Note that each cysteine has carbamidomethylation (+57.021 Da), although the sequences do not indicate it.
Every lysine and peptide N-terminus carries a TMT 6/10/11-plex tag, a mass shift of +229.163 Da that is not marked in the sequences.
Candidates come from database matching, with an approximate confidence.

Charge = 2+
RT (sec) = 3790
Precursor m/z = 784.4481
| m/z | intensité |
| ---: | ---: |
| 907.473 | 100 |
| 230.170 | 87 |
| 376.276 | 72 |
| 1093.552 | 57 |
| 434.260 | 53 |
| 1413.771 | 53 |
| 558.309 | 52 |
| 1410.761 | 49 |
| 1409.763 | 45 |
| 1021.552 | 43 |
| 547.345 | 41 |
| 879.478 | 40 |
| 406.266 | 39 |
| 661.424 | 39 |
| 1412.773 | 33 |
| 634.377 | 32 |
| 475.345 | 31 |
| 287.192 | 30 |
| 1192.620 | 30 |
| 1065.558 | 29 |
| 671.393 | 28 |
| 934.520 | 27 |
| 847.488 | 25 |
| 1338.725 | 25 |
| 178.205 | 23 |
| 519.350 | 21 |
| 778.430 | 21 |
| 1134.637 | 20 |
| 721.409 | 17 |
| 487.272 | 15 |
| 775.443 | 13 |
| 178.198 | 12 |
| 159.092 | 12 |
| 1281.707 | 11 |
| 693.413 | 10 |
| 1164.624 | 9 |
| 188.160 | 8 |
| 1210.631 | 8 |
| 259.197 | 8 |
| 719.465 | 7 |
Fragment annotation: 376.276 -> y1, 475.345 -> y2, 661.424 -> y3, 847.488 -> y5, 934.520 -> y6, 1021.552 -> y7, 1134.637 -> y8, 1281.707 -> y9, 287.192 -> b1, 434.260 -> b2, 547.345 -> b3, 634.377 -> b4, 721.409 -> b5, 778.430 -> b6, 907.473 -> b7, 1093.552 -> b8, 1192.620 -> b9, 259.197 -> a1, 406.266 -> a2, 519.350 -> a3, 693.413 -> a5, 879.478 -> a7, 1065.558 -> a8, 1164.624 -> a9, 775.443 -> p-H2O^2+, 159.092 -> imm W, 230.170 -> tag ion
ID: GFLSSGEWVK (prob. 0.99)
Modifications: only the fixed ones
Elemental formula: C68[13C]8H116N14[15N]2O19
Theoretical neutral mass: 1566.8812 Da
Error: +0.3 ppm
Bonds covered: 9 of 9
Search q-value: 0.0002
Species: Mus musculus
Observed mass: 1566.882 Da

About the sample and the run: The sample was prepared from Mus musculus. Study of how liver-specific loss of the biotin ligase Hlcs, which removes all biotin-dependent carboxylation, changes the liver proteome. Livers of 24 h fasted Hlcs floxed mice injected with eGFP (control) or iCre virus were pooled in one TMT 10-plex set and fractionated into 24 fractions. Sample conditions: run type: fraction series; material: liver; genotype: Hlcs floxed; time: 24 h fasted; tmt mix: eGFP-injected control and iCre-injected Hlcs liver knockout; fraction: 11. Protease used: trypsin. Instrument used: Orbitrap Fusion Lumos. Fragmentation used: HCD.